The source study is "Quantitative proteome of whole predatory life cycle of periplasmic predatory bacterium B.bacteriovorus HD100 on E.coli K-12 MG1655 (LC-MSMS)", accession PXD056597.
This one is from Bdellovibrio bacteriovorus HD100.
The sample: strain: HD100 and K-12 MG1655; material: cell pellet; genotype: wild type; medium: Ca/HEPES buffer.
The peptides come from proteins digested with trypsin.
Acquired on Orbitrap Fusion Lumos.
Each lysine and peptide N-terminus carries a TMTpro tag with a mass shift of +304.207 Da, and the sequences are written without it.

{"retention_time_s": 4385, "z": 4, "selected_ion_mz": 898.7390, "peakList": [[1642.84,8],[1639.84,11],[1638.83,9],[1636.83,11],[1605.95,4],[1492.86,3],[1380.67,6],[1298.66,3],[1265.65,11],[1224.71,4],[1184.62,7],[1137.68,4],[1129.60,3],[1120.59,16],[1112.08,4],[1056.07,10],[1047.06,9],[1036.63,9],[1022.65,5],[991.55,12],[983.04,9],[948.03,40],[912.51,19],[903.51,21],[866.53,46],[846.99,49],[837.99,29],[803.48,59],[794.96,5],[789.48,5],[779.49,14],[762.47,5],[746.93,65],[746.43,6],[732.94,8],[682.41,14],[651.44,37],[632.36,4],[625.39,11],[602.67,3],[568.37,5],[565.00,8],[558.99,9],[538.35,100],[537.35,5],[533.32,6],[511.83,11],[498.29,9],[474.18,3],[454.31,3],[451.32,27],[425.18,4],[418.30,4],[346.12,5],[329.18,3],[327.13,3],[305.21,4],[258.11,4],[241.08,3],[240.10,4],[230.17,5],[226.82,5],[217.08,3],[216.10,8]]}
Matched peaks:
* 451.32 = y1 +K
* 538.35 = y2 +S
* 651.44 = y3 +I
* 779.49 = y4 +Q
* 866.53 = y5 +S
* 1036.63 = y7 +GI
* 1137.68 = y8 +T
* 1224.71 = y9 +S
* 454.31 = b3^2 +KVA
* 1022.65 = b4 +D
* 511.83 = b4^2
* 568.37 = b5^2 +L
* 625.39 = b6^2 +N
* 682.41 = b7^2 +N
* 1492.86 = b8 +E
* 746.93 = b8^2
* 1605.95 = b9 +I
* 803.48 = b9^2
* 846.99 = b10^2 +S
* 912.51 = b11^2 +M
* 948.03 = b12^2 +A
* 991.55 = b13^2 +S
* 1056.07 = b14^2 +E
* 1120.59 = b15^2 +E
* 1184.62 = b16^2 +Q
* 762.47 = y4-NH3
* 794.96 = b9-NH3^2
* 837.99 = b10-H2O^2
* 903.51 = b11-H2O^2
* 983.04 = b13-NH3^2
* 1047.06 = b14-H2O^2
* 1112.08 = b15-NH3^2
* 1298.66 = b19-NH3^2
* 216.10 = int. QS
* 217.08 = int. SE
* 240.10 = int. EQ-H2O
* 258.11 = int. EQ
* 329.18 = int. ISQ
* 346.12 = int. SEE
* 474.18 = int. SEEQ
* 305.21 = whole tag
Assignment: KVADLNNEISMASEEQSTGISQISK
Conf.: very strong
Not ruled out: n/a
Mods: only the fixed ones
Chemical formula: C134[13C]21H262N34[15N]6O53S
Monoisotopic mass: 3590.9283 Da
Precursor mass error: -0.4 ppm
Share of listed intensity explained: 83%
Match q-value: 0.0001
Protein: Methyl-accepting chemotaxis protein (mcp, Q6MNZ1)
Location: 535-559
Species: Bdellovibrio bacteriovorus
Neutral mass: 3590.927 Da